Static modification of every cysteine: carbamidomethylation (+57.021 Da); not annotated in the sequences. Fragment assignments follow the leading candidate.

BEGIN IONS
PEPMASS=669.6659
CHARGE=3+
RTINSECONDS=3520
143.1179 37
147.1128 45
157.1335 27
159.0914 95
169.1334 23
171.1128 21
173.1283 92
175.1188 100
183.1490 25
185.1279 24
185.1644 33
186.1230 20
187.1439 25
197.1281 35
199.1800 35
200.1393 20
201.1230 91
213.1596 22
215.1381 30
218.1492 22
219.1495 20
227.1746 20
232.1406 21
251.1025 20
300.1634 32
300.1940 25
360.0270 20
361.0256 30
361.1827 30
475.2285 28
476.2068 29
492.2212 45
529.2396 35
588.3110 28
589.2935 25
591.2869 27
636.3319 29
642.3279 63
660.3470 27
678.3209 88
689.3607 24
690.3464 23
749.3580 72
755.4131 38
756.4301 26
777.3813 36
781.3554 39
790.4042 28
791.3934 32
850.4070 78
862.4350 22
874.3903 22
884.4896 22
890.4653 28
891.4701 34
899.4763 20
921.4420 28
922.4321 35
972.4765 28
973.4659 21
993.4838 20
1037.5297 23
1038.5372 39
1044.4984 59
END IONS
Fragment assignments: 147.1128 y1, 183.1490 a2, 200.1393 y2-H2O, 201.1230 y2-NH3, 218.1492 y2, 492.2212 y4, 529.2396 b5, 591.2869 y5, 642.3279 b6, 678.3209 y6, 749.3580 y7, 755.4131 b7, 850.4070 y8, 1044.4984 b10
Candidate: IPCSALLSSDITASVNCAK
Estimated probability: 99%
Formula: C83H143N23O30S2; Monoisotopic mass: 2005.9813 Da; Precursor mass error: -2.7 ppm; Residues whose order the peaks leave open: I1-A5, S8-D10, N16-C17

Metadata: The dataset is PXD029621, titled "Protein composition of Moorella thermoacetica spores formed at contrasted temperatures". The sample is from Moorella thermoacetica ATCC 39073. Sample details: strain: ATCC 39073; material: spores; treatment: sporulation at 55 °C; medium: meat liver agar; extract: total spore protein extract. The peptides result from digestion with trypsin. MS2 spectra: HCD, acquired on Exactive Plus.